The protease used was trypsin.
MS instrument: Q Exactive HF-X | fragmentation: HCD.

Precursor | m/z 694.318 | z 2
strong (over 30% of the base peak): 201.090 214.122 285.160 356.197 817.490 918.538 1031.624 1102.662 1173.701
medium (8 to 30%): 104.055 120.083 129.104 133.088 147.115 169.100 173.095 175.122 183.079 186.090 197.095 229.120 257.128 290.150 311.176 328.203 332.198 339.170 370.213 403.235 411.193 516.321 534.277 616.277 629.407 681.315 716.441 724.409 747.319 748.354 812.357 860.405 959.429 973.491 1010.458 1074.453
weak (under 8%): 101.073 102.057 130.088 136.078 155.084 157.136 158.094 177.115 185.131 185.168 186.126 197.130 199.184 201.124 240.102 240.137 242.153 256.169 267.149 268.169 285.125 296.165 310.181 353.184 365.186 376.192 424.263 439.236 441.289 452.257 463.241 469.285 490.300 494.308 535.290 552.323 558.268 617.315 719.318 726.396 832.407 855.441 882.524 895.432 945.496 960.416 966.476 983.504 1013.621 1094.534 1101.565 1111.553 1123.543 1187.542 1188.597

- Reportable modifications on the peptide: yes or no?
  Yes. What should be reported: oxidation on M7.

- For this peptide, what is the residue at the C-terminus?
  The residue is lysine (K).

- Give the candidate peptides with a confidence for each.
  1. EALDFMM(ox)AMGQK (very high, 98%)

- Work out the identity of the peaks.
  147.115 is y1+; 332.198 is y3+; 463.241 is y4+; 534.277 is y5+; 681.315 is y6+; 812.357 is y7+; 959.429 is y8+; 1074.453 is y9+; 1187.542 is y10+; 201.090 is b2+; 129.104 is y1-H2O+; 130.088 is y1-NH3+; 617.315 is y6-CH4SO+; 748.354 is y7-CH4SO+; 895.432 is y8-CH4SO+; 1010.458 is y9-CH4SO+; 1123.543 is y10-CH4SO+; 183.079 is b2-H2O+; 296.165 is b3-H2O+; 411.193 is b4-H2O+; 558.268 is b5-H2O+; 102.057 is a1+; 173.095 is a2+; 101.073 is immonium Q; 104.055 is immonium M; 120.083 is immonium F
Apparently also in the isolation window: VNAALTTSILIDR, charge 2, m/z 693.91; its peaks: 175.122 is y1+; 214.122 is b2+; 285.160 is b3+; 290.150 is y2+; 356.197 is b4+; 403.235 is y3+; 469.285 is b5+; 516.321 is y4+; 629.407 is y5+; 716.441 is y6+; 817.490 is y7+; 918.538 is y8+; 1031.624 is y9+; 1102.662 is y10+; 1173.701 is y11+